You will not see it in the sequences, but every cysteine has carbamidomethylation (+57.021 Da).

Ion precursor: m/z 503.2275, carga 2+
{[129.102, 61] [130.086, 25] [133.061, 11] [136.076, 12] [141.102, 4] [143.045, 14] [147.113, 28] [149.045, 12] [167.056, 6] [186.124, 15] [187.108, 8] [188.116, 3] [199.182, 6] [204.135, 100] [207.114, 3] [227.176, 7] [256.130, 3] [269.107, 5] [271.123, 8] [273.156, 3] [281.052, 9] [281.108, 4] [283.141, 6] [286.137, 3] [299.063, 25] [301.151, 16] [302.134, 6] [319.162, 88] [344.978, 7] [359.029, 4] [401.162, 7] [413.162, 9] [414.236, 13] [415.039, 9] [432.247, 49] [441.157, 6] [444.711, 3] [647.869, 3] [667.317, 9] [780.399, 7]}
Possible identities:
  KEDDENAGK (0.90)
Molecular formula: C39H64N12O19
Explained intensity: 39%
Cleavages seen: 2 of 8
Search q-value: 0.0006
Measured neutral mass: 1004.440 Da
Peaks accounted for: 204.135 y2 | 129.102 y1-H2O | 147.113 y1 | 130.086 y1-NH3 | 186.124 y2-H2O | 187.108 y2-NH3

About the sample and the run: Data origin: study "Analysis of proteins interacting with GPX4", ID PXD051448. Organism(s): Homo sapiens. The study identifies proteins that interact with GPX4. A375 and 293T cells were infected with lentivirus encoding Flag-GPX4 or empty vector, and Flag-tagged complexes were enriched with anti-Flag magnetic beads and analysed by LC-MS/MS, with the empty vector as pull-down control in each cell line. The sample: strain: HEK293T; material: cell lysate; genotype: overexpression of Flag-GPX4; extract: anti-Flag immunoprecipitation. Proteolysis was carried out with trypsin. Acquisition: HCD on LTQ Orbitrap.